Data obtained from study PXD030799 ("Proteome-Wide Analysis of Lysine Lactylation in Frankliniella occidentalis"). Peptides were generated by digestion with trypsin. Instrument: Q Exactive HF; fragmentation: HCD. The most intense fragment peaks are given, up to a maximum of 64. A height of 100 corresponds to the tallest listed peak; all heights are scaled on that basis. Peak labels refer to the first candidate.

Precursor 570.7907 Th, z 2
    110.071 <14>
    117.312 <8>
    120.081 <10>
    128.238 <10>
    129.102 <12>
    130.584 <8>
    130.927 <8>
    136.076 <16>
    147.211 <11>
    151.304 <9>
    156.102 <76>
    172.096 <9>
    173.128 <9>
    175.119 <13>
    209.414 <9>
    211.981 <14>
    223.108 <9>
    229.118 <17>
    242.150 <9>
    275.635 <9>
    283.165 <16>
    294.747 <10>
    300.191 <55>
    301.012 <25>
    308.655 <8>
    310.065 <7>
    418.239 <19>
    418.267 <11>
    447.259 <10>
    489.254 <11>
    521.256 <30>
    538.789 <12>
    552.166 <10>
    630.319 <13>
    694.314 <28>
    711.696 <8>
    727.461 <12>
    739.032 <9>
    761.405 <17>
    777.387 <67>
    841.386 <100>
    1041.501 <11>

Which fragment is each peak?
Imm-F = 120.081 | y1 = 175.119 | b2-NH3 = 283.165 | b2 = 300.191 | y4 = 418.239 | b3 = 447.259 | y8-CH4SO++ = 489.254 | y8++ = 521.256 | p-CH4SO++ = 538.789 | y6-CH4SO = 630.319 | y6 = 694.314 | y7-CH4SO = 777.387 | y7 = 841.386 | y8 = 1041.501

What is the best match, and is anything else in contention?
VK[Lactyl]FM[Oxidation]EGVSR (high)

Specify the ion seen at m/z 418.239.
The peak at m/z 418.239 is the ion y4, which here means the last 4 residues (GVSR), charge 1+.

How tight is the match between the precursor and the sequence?
Since the calculated m/z is 570.7895, the error works out to +2.1 ppm.